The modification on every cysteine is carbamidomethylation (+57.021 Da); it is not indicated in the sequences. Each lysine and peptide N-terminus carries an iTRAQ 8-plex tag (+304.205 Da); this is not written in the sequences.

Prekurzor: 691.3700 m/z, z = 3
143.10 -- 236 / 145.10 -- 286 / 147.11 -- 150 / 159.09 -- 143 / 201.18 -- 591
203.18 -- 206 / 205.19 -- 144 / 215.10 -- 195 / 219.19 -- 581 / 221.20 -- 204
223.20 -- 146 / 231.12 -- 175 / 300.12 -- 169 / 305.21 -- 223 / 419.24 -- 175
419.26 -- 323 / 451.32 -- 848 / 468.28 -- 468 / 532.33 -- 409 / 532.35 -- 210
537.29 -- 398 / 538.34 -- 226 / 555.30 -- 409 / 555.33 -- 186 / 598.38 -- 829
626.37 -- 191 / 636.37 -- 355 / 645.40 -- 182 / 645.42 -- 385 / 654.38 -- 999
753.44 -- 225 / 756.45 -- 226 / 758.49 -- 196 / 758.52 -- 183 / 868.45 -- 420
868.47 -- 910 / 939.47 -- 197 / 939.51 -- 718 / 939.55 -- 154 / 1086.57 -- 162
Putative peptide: YSVVDAFTESAFK, probability 0.99
Modifications: only the fixed ones
Molecular formula: C82[13C]14H146N20[15N]2O28
Calculated monoisotopic mass: 2071.1087 Da
Matched intensity: 53%
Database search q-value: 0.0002
Neutral mass: 2071.088 Da
Peaks accounted for:
| m/z | ion |
|---|---|
| 215.10 | internal-VD |
| 305.21 | intact tag |
| 451.32 | y1 |
| 468.28 | b1 |
| 537.29 | b2-H2O |
| 555.30 | b2 |
| 598.38 | y2 |
| 626.37 | a3 |
| 636.37 | b3-H2O |
| 654.38 | b3 |
| 753.44 | b4 |
| 756.45 | y4 |
| 868.47 | b5 |
| 939.51 | b6 |
| 1086.57 | b7 |

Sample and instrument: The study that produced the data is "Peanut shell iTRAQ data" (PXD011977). Source organism: Arachis hypogaea. Sample details: run type: fraction series; material: shell; extract: high-pH reversed-phase peptide fraction; itraq channels: mixed treatment conditions. The peptides result from digestion with trypsin. Spectra from TripleTOF 5600.